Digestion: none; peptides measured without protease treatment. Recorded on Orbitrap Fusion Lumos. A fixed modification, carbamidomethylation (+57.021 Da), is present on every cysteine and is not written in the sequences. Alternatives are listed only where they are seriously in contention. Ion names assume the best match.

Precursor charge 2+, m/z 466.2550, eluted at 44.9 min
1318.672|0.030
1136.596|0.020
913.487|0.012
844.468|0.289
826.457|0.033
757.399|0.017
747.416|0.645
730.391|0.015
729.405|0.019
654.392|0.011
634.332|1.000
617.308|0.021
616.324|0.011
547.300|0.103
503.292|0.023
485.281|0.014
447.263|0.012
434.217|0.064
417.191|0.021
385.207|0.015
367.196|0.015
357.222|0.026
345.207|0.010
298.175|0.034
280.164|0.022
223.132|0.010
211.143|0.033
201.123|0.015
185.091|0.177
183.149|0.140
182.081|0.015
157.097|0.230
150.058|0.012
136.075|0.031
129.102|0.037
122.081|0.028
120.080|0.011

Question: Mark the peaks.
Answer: y1 150.058 | a2 157.097 | int(PI-28) 183.149 | b2 185.091 | int(IS) 201.123 | int(PI) 211.143 | b3-18 280.164 | b3 298.175 | int(SIR) 357.222 | b4-18 367.196 | b4 385.207 | y3-17 417.191 | y3 434.217 | int(SIRQ) 485.281 | y4 547.300 | y5-18 616.324 | y5-17 617.308 | y5 634.332 | b6 654.392 | y6-18 729.405 | y6-17 730.391 | y6 747.416 | y7-18 826.457 | y7 844.468

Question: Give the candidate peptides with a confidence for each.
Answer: SPISIRQM (99%)

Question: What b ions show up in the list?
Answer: b2, b3, b4 and b6.

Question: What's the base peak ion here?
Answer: m/z 634.332 is assigned as y5, that is, the last 5 residues (SIRQM), charge 1+.